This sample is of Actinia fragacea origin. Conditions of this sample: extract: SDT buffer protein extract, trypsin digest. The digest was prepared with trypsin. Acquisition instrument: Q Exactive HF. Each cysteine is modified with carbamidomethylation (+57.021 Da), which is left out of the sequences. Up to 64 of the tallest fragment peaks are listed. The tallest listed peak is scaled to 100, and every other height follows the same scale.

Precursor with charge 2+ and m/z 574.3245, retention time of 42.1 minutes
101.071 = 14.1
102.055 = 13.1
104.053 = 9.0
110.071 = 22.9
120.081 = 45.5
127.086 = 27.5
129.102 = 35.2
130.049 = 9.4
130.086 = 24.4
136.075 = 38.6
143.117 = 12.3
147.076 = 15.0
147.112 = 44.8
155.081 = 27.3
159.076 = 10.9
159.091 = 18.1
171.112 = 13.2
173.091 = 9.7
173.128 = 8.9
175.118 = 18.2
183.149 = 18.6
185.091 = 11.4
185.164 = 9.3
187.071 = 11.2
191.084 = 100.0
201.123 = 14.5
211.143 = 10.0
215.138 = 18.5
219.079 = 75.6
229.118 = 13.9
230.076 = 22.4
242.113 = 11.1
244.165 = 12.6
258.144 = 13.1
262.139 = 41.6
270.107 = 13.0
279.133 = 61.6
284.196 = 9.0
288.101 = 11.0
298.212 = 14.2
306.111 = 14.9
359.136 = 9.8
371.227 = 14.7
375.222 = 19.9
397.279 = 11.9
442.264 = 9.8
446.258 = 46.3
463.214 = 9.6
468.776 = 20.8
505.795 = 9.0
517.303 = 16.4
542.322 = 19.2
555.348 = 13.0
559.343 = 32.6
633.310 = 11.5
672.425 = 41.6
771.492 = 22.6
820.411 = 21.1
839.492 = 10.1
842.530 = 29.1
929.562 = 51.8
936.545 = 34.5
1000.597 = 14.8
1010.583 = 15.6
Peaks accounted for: Imm-M = 104.053; y1-H2O = 129.102; y1-NH3 = 130.086; internal AV-CO = 143.117; y1 = 147.112; b2-CH4SO = 155.081; internal AS = 159.076; internal AV = 171.112; a2 = 191.084; internal ID-CO = 201.123; b2 = 219.079; internal ID = 229.118; b3-CH4SO = 242.113; internal SAV = 258.144; y2 = 262.139; internal AVL = 284.196; b3-H2O = 288.101; internal LIA = 298.212; b3 = 306.111; b4-H2O = 359.136; internal SAVL = 371.227; y3 = 375.222; internal AVLI = 397.279; y4 = 446.258; precursor-CH4SO^2+ = 542.322; y5 = 559.343; y6 = 672.425; y7 = 771.492; y8 = 842.530; y9 = 929.562; y10 = 1000.597
Possible identities:
#1 M(ox)ASAVLIAIDK (prob. 0.99)
Mods: oxidation on M1
Formula: C50H90N12O16S
Calculated mass: 1146.6318 Da
Matched intensity: 57%
Bonds covered: 10 of 10
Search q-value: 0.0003
Order not fixed by the main ion series: none